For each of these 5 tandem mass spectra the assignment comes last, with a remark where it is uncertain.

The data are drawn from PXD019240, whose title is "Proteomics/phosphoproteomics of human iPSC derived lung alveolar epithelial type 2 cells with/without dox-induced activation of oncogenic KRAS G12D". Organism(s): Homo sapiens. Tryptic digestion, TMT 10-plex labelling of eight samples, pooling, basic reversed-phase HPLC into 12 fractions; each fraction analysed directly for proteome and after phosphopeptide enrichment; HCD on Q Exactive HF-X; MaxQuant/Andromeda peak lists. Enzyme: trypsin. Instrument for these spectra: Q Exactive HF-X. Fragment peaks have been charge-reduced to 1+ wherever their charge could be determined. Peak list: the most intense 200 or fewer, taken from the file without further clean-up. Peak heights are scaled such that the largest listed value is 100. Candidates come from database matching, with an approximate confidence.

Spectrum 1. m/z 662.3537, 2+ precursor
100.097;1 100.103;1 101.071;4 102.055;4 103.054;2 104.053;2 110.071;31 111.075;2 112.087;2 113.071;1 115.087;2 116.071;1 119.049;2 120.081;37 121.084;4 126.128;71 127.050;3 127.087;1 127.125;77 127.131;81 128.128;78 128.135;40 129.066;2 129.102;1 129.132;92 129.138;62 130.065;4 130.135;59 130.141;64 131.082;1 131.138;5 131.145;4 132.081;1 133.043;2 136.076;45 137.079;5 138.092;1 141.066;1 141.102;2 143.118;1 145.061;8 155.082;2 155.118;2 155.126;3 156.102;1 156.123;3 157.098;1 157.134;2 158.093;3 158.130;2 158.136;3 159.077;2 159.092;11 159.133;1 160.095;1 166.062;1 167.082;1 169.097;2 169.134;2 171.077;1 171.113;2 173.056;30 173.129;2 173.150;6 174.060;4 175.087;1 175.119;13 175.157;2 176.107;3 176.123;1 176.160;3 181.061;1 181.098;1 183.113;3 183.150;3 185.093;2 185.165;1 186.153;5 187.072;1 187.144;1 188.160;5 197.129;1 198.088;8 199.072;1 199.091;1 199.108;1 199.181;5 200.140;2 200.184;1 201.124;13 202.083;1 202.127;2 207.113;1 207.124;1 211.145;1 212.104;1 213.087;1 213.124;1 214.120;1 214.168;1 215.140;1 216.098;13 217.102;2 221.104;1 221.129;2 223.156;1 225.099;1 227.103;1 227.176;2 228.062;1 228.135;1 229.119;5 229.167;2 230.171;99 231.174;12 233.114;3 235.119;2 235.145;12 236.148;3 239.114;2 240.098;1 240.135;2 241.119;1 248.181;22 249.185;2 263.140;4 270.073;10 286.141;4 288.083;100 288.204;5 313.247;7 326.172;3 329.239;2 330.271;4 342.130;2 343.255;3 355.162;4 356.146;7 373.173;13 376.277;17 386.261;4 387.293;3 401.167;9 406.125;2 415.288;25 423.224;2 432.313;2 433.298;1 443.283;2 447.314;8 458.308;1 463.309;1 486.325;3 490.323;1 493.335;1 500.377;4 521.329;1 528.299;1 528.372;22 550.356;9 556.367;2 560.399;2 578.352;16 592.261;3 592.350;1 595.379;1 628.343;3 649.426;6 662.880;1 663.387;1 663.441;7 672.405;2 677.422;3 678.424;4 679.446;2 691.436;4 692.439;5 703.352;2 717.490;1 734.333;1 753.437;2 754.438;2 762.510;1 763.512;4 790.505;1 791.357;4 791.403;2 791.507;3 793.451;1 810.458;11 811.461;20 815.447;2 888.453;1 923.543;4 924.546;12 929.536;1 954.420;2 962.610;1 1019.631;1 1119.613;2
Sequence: not identified

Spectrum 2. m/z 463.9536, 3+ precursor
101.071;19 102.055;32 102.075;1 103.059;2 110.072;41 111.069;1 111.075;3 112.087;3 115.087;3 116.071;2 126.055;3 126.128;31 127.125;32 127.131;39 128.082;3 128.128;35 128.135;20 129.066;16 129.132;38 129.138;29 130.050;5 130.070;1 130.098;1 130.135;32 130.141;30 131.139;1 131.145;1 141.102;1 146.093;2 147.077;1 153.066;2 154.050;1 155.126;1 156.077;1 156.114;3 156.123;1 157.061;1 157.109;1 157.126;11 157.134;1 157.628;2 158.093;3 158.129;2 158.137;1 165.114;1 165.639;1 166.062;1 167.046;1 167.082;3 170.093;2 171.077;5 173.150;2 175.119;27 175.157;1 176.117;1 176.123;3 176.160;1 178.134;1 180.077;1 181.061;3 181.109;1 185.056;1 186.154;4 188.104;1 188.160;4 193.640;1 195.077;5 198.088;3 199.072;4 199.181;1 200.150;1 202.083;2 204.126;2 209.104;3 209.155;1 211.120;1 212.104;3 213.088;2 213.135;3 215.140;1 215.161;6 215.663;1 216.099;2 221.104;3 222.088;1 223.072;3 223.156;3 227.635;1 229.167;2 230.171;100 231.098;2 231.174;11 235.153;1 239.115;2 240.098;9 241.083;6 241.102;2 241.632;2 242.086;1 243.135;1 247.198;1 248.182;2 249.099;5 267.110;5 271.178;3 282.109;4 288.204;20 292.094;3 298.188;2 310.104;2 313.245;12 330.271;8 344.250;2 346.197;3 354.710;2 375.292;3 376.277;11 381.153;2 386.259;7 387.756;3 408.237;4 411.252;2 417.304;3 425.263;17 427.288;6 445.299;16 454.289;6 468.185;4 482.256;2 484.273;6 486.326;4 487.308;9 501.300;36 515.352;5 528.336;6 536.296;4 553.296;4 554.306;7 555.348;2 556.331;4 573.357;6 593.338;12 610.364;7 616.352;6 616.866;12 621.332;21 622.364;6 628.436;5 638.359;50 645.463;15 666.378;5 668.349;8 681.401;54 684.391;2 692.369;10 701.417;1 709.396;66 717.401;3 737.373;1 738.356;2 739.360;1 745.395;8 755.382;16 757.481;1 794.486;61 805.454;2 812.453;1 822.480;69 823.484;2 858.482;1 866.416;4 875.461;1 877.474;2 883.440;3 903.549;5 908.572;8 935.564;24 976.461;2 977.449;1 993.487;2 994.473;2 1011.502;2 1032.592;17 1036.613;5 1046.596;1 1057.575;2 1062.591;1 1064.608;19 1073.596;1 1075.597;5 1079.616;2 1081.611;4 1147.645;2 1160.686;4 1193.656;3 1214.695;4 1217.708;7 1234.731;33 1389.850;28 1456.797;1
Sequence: (+229.16)-GTLDEK(+229.16)LR (prob. 0.55); alternatively another sequence or form (prob. 0.45)
Matched peaks: E immonium at 102.055, E immonium isotope at 103.059, R-17 immonium at 112.087, reporter at 126.128, reporter at 127.125, reporter at 127.131, reporter at 128.128, reporter at 128.135, reporter at 129.132, reporter at 129.138, reporter at 130.135, reporter at 130.141, reporter at 131.139, reporter at 131.145, y1-18 at 157.109, y1-17 at 158.093, y1 at 175.119, y1 isotope at 176.123, whole tag at 230.171, whole tag isotope at 231.174, y2-17 at 271.178, y2 at 288.204, y4^2+ at 387.756, b4 at 616.352, y3-17 at 628.436, y3 at 645.463, a5 at 717.401, b5 at 745.395, y4-17 at 757.481, precursor at 1389.850

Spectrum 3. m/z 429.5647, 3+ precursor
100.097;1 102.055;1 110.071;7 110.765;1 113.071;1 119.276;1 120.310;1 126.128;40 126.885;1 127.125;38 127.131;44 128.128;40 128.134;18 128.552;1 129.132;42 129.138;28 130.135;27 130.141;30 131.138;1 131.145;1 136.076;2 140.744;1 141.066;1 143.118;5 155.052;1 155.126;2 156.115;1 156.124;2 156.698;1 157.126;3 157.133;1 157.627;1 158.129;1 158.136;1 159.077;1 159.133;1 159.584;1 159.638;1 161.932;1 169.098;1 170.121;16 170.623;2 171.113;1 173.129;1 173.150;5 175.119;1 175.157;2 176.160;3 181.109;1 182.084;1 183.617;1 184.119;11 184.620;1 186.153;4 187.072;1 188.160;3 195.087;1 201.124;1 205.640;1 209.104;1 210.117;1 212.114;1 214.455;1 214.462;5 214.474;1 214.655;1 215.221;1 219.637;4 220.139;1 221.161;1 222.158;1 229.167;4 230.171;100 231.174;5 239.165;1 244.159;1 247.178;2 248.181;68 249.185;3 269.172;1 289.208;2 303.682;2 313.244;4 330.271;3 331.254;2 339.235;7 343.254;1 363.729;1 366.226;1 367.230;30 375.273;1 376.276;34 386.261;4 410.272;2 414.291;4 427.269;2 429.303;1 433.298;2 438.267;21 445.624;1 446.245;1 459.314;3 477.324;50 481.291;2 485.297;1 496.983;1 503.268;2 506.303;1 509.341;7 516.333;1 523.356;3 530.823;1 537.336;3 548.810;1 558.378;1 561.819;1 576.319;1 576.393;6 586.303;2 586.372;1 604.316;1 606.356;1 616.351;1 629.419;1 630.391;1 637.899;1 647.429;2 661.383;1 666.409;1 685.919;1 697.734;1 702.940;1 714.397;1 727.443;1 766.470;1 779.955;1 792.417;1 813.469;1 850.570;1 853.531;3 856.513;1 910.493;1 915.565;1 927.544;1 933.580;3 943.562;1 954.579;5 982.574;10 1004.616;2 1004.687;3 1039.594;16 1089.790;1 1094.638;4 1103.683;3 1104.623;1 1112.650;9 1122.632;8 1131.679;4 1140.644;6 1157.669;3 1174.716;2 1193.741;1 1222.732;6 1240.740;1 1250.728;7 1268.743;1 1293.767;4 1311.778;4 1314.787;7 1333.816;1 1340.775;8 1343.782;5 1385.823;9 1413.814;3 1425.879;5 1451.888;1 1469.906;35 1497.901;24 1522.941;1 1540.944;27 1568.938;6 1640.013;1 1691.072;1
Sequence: none found

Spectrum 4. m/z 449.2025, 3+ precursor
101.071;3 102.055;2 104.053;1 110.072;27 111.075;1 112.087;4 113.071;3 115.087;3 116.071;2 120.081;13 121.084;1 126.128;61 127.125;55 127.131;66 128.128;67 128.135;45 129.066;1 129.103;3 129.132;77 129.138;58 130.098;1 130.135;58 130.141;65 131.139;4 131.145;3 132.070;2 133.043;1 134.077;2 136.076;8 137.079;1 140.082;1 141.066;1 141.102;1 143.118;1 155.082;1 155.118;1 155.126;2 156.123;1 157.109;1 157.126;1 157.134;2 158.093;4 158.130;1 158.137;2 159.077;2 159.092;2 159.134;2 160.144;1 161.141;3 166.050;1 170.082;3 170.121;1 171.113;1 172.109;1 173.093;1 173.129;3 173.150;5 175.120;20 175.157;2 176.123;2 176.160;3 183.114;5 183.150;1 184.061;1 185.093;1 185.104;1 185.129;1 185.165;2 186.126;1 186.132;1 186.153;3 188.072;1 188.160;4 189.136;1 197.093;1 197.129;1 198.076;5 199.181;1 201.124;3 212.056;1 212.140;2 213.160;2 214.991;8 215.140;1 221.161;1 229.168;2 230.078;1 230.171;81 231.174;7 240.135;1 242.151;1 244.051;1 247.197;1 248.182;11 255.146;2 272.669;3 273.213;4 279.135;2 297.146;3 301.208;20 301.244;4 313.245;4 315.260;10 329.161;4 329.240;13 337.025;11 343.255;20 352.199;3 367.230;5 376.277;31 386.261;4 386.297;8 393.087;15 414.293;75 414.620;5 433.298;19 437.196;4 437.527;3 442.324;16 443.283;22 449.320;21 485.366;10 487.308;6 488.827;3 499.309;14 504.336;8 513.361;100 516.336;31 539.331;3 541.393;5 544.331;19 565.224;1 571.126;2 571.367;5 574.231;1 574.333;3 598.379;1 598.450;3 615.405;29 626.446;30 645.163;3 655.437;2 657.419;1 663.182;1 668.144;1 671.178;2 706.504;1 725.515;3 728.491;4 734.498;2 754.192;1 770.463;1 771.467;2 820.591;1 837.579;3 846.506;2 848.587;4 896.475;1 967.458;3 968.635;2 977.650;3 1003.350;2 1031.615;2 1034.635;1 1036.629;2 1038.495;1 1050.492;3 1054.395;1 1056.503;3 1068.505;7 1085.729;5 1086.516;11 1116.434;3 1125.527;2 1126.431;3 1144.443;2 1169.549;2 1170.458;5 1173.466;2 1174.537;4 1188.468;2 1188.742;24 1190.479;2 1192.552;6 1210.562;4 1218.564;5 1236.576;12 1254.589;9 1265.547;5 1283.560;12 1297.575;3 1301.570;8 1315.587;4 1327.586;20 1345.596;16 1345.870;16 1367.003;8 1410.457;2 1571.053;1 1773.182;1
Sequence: not identified

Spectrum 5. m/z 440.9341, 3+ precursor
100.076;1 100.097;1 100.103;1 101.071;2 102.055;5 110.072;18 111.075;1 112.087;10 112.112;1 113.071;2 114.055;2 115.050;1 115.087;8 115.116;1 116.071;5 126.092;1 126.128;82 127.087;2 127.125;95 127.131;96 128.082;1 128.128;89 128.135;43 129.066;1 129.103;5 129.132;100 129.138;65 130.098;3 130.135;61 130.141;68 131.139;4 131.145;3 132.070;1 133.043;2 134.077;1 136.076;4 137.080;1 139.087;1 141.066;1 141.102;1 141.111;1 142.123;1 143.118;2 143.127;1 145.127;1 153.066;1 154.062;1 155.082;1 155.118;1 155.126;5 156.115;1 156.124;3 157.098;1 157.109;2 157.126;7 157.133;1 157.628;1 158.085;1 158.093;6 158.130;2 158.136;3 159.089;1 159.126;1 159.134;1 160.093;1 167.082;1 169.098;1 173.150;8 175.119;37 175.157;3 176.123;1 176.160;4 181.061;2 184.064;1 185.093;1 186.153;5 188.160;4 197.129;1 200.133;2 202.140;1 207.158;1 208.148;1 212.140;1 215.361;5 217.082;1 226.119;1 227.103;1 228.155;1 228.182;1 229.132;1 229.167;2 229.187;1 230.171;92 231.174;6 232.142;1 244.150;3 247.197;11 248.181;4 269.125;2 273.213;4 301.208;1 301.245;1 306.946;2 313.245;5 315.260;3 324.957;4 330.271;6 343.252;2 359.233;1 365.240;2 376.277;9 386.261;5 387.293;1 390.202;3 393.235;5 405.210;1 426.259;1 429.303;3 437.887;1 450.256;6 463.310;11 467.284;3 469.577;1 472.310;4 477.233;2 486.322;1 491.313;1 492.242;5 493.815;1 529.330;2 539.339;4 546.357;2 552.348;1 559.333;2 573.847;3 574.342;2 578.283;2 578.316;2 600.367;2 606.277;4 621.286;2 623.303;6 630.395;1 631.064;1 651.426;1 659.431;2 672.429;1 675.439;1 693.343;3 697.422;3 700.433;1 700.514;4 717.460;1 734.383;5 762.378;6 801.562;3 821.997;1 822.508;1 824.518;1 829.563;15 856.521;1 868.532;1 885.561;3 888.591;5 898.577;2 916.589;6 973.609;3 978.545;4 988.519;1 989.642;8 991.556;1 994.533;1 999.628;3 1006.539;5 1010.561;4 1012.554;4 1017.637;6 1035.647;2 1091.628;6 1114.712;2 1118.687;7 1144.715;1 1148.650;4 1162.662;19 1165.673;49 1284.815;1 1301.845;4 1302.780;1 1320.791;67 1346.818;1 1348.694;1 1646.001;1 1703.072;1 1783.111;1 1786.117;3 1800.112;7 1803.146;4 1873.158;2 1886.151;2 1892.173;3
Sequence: (+229.16)-LK(+229.16)ESTER (prob. 0.90)
Matched peaks: E immonium at 102.055, R-17 immonium at 112.087, reporter at 126.128, reporter at 127.125, reporter at 127.131, reporter at 128.128, reporter at 128.135, reporter at 129.132, reporter at 129.138, reporter at 130.135, reporter at 130.141, reporter at 131.139, reporter at 131.145, y1-18 at 157.109, y1-17 at 158.093, y1 at 175.119, y1 isotope at 176.123, whole tag at 230.171, whole tag isotope at 231.174, a1 at 315.260, b1 at 343.252, y3 at 405.210, y4 at 492.242, b6^2+ at 573.847, y5 at 621.286, b2 at 700.514, a3 at 801.562, b3 at 829.563, a4 at 888.591, b4-18 at 898.577, b4 at 916.589, y6 at 978.545, a5 at 989.642, b5-18 at 999.628, b5 at 1017.637, precursor at 1320.791